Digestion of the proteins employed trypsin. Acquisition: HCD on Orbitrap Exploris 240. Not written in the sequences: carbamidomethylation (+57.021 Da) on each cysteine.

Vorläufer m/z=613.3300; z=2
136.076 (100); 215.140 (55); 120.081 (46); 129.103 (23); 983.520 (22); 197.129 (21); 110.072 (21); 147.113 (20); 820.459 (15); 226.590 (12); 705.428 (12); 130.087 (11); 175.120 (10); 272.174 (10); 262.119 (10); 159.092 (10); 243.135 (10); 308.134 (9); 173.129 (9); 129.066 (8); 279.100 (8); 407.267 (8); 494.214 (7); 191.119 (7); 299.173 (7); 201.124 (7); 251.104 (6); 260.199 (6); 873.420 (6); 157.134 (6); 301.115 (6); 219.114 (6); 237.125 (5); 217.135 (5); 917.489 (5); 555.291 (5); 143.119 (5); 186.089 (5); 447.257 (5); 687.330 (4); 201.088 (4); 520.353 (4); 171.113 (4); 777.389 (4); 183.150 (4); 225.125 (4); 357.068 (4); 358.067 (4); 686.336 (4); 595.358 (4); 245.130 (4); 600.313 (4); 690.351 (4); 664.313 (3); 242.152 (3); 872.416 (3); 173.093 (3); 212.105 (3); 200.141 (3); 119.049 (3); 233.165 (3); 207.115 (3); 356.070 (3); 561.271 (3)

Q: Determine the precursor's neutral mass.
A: The neutral mass is 1224.645 Da, from (m/z − 1.00728) × 2.

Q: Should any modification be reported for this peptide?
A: None to report.

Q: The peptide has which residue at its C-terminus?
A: The residue is lysine (K).

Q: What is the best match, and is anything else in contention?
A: EIYDGQLFIK (0.99)

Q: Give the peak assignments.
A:
| m/z | ion |
|---|---|
| 136.076 | immonium Y |
| 215.140 | a2 |
| 120.081 | immonium F |
| 129.103 | y1-H2O |
| 983.520 | y8 |
| 147.113 | y1 |
| 820.459 | y7 |
| 705.428 | y6 |
| 130.087 | y1-NH3 |
| 243.135 | b2 |
| 279.100 | internal YD |
| 407.267 | y3 |
| 299.173 | internal GQL |
| 251.104 | internal YD-CO |
| 260.199 | y2 |
| 301.115 | internal DGQ |
| 186.089 | internal GQ |
| 520.353 | y4 |
| 225.125 | b2-H2O |
| 242.152 | internal QL |

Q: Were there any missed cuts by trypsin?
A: None were missed.